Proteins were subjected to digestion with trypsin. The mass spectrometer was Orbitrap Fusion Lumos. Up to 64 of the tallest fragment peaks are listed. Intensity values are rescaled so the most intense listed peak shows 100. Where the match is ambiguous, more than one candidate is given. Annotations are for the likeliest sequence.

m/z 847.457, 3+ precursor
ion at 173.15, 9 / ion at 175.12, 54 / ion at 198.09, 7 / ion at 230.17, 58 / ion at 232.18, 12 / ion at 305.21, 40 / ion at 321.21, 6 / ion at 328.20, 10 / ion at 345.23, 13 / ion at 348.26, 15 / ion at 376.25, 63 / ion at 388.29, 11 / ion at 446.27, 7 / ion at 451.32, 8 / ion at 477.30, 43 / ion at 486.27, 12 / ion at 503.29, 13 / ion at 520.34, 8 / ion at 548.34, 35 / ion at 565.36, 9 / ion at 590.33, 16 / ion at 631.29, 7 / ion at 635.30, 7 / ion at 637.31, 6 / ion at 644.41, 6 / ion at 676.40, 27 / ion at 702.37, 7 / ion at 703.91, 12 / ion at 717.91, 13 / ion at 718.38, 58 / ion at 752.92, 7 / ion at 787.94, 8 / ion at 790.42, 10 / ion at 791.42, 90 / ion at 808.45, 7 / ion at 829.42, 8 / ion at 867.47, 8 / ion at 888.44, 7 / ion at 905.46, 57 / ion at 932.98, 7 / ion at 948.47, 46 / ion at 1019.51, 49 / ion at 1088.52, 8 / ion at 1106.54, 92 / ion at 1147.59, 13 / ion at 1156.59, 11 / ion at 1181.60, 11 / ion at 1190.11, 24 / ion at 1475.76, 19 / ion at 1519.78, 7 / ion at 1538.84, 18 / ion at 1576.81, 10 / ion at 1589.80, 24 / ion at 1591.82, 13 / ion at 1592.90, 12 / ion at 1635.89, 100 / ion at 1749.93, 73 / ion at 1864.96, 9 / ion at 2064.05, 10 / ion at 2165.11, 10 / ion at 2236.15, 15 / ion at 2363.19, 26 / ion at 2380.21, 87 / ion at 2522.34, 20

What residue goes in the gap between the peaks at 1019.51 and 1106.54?
With a residue mass of 87.03, serine (S) matches the gap of 87.03.

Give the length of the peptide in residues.
19 residues in total.

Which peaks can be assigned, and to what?
175.12 is y1, 345.23 is y3, 446.27 is y4, 503.29 is y5, 590.33 is y6, 718.38 is y7, 948.47 is y9, 1019.51 is y10, 1106.54 is y11, 1538.84 is y12, 1635.89 is y13, 1749.93 is y14, 1864.96 is y15, 932.98 is y15++, 2064.05 is y17, 2165.11 is y18, 376.25 is b1, 477.30 is b2, 548.34 is b3, 676.40 is b4, 791.42 is b5, 905.46 is b6, 717.91 is b8++, 1592.90 is b10, 328.20 is y3-NH3, 486.27 is y5-NH3, 829.42 is y8-H2O, 1088.52 is y11-H2O, 888.44 is b6-NH3, 787.94 is b10-H2O++, 348.26 is a1, 520.34 is a3, 644.41 is internal NPK[TMTpro], 305.21 is intact tag

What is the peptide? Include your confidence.
1) [TMTpro]-ATAQDNPK[TMTpro]SATEQSGTGIR (0.99)

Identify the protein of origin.
Apoptosis-inducing factor 1, mitochondrial (Aifm1, Q9Z0X1), residues 510 to 528; the same sequence is also encoded elsewhere (other genes: 1).

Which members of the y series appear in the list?
y1, y3, y4, y5, y6, y7, y9, y10, y11, y12, y13, y14, y15, y17 and y18.

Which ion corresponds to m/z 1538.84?
Identity of m/z 1538.84: y12 - the last 12 residues (KSATEQSGTGIR), charge 1+.